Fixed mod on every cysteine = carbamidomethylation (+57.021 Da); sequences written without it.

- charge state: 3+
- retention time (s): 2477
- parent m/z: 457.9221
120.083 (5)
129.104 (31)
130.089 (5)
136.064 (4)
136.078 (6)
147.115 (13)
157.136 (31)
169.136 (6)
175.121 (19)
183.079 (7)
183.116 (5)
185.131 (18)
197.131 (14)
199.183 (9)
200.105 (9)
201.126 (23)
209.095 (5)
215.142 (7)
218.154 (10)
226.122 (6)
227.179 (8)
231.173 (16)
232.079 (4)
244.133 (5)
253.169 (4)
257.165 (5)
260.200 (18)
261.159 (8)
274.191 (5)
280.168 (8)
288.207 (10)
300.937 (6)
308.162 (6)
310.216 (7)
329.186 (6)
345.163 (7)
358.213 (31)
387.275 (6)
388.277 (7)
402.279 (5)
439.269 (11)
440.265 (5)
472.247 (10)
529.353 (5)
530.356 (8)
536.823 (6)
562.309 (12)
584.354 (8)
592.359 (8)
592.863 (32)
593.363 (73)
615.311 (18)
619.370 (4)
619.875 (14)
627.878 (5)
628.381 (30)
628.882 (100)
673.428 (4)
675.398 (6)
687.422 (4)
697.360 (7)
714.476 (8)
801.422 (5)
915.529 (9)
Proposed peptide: DLKDPQICAIAK
Probability: 90%
Elemental formula: C59H102N16O19S | Calculated monoisotopic mass: 1370.7228 Da | Share of listed intensity explained: 15% | Protein match: Ribonuclease HIII (rnhC, A0AAW9K1T3) | Position in protein: 140-151 | Protein's organism: Carnobacterium maltaromaticum | Residues the ladder does not order: D1-D4, P5-Q6, A9-I10
Marked peaks: 147.115 [y1]; 218.154 [y2]; 402.279 [y4]; 562.309 [y5]; 675.398 [y6]; 472.247 [b4]; 697.360 [b6]; 129.104 [y1-H2O]; 130.089 [y1-NH3]; 201.126 [a2]

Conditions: Sample details: material: bacterial cells; medium: meat simulation medium; time: exponential growth phase. Digest: trypsin. Instrument: Q Exactive HF-X (fragmentation by HCD).